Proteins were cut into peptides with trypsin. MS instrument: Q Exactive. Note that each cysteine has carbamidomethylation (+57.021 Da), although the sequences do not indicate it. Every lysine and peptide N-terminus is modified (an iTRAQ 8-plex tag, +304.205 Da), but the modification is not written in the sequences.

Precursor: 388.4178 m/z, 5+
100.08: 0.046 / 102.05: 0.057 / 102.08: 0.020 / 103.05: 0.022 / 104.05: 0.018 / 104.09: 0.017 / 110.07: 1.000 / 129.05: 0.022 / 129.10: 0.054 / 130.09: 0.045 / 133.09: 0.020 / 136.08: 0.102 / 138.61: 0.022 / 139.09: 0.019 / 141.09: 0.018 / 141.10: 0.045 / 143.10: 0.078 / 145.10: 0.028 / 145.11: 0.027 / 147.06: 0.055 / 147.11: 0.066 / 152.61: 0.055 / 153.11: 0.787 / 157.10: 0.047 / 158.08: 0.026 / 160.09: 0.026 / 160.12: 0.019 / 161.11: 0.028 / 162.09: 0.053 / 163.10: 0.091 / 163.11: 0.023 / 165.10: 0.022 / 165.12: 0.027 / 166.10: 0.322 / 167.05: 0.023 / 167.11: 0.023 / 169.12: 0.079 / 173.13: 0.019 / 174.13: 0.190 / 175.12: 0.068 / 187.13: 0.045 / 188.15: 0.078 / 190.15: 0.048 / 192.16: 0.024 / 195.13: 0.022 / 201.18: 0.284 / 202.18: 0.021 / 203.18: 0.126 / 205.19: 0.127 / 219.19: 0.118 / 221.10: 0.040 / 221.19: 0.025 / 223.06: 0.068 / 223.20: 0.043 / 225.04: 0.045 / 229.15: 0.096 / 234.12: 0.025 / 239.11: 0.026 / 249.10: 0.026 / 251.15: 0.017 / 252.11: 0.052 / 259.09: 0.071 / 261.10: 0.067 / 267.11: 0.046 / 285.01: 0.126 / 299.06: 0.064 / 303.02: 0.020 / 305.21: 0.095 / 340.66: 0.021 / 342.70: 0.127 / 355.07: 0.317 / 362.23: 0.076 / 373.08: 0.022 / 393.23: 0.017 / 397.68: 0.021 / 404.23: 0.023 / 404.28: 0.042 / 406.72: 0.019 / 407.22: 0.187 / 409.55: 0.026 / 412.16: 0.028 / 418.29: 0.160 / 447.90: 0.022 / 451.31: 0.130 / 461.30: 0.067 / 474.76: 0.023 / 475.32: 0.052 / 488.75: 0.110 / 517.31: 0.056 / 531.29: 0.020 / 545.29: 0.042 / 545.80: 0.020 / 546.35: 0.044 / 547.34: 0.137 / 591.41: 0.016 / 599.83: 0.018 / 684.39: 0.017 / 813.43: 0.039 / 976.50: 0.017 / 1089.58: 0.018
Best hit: LEHEYIHNFK
Confidence in the match: almost certain
Could also be: nothing close
Modified residues: only the fixed ones
Mass error: -4.9 ppm
Bond coverage: 8 of 9
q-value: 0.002
Order taken from the database: N8-F9
Assignments: 110.07: imm(H), 407.22: b4^2, 418.29: b1, 547.34: b2, 451.31: y1, 342.70: b3^2, 488.75: b5^2, 136.08: imm(Y), 305.21: tag ion, 102.05: imm(E), 545.29: b6^2, 813.43: b4, 409.55: b7^3, 1089.58: b6, 976.50: b5, 684.39: b3